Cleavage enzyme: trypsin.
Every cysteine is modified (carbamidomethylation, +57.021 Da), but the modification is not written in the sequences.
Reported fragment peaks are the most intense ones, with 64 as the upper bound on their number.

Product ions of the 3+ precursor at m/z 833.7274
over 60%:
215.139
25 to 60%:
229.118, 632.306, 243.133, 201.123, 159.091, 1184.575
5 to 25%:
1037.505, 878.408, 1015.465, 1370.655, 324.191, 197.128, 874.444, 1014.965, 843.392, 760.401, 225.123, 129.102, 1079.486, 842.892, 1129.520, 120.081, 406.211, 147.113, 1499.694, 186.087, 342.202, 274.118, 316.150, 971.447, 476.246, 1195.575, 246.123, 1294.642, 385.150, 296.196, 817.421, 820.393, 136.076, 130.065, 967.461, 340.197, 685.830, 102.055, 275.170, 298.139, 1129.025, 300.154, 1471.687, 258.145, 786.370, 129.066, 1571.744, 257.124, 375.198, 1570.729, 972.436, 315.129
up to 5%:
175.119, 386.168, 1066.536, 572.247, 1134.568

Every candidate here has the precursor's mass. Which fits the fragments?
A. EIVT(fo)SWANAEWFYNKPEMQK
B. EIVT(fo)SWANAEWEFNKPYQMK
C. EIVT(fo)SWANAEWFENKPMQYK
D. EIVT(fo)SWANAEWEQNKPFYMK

Best fit: A

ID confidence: 0.85
Annotated peaks: 102.055 a1 | 120.081 imm F | 129.102 y1-H2O | 136.076 imm Y | 147.113 y1 | 159.091 imm W | 186.087 AN internal | 201.123 VT(fo)-CO internal | 215.139 a2 | 225.123 b2-H2O | 229.118 VT(fo) internal | 243.133 b2 | 246.123 SW-CO internal | 257.124 ANA internal | 258.145 y2-NH3 | 274.118 SW internal | 275.170 y2 | 298.139 VT(fo)S-H2O internal | 315.129 NAE internal | 316.150 VT(fo)S internal | 324.191 b3-H2O | 340.197 NKP internal | 342.202 b3 | 386.168 ANAE internal | 406.211 y3 | 632.306 y5 | 685.830 y10++ | 760.401 y6 | 842.892 y13++ | 843.392 y13++ iso1 | 874.444 y7 | 878.408 y14++ | 971.447 y15++ | 1014.965 y16++ | 1015.465 y16++ iso1 | 1037.505 y8 | 1079.486 y17++ | 1129.025 y18++ | 1129.520 b10 | 1184.575 y9 | 1370.655 y10 | 1499.694 y11 | 1570.729 y12 | 1571.744 y12 iso1